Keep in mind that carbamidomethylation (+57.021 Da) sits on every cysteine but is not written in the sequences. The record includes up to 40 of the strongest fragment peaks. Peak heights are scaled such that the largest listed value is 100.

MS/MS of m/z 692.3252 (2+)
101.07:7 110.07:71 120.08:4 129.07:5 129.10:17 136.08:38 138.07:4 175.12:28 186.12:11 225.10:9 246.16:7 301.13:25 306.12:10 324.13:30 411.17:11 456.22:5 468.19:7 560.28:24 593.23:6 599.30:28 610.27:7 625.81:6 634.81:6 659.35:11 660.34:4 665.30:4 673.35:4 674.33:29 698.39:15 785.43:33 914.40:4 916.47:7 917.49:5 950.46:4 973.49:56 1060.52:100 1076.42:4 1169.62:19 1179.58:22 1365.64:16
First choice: DAHSGMSGPNAALR
Estimated confidence: 0.99
Formula: C55H90N20O20S; Mass error: -0.2 ppm; Explained intensity: 63%; Cleavages seen: 8 of 13; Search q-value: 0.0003; Protein match: L-lactate dehydrogenase (lldD, A0AAW6NQL8); Residues: 167-180; Species: Enterobacter cloacae
Peak labels:
101.07 7 n/a
110.07 71 immonium H
120.08 4 n/a
129.07 5 n/a
129.10 17 n/a
136.08 38 n/a
138.07 4 n/a
175.12 28 y1
186.12 11 n/a
225.10 9 internal HS
246.16 7 n/a
301.13 25 n/a
306.12 10 b3-H2O
324.13 30 b3
411.17 11 b4
456.22 5 n/a
468.19 7 b5
560.28 24 n/a
593.23 6 n/a
599.30 28 y12^2+
610.27 7 n/a
625.81 6 y13-H2O^2+
634.81 6 y13^2+
659.35 11 n/a
660.34 4 n/a
665.30 4 n/a
673.35 4 n/a
674.33 29 n/a
698.39 15 y7
785.43 33 y8
914.40 4 n/a
916.47 7 y9
917.49 5 n/a
950.46 4 n/a
973.49 56 y10
1060.52 100 y11
1076.42 4 n/a
1169.62 19 n/a
1179.58 22 y12-H2O
1365.64 16 n/a

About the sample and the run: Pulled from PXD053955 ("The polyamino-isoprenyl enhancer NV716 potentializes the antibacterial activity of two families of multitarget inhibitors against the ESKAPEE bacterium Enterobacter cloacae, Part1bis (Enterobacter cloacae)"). Sampled organism(s): Enterobacter cloacae. Recorded for this sample: strain: ATCC 23355; material: cell lysate; extract: streptavidin enrichment of click-labelled proteins. Proteins were subjected to digestion with trypsin. The mass spectrometer was Q Exactive Plus. Peaks come from MaxQuant's processed lists, in which most multiply charged fragments are given as 1+.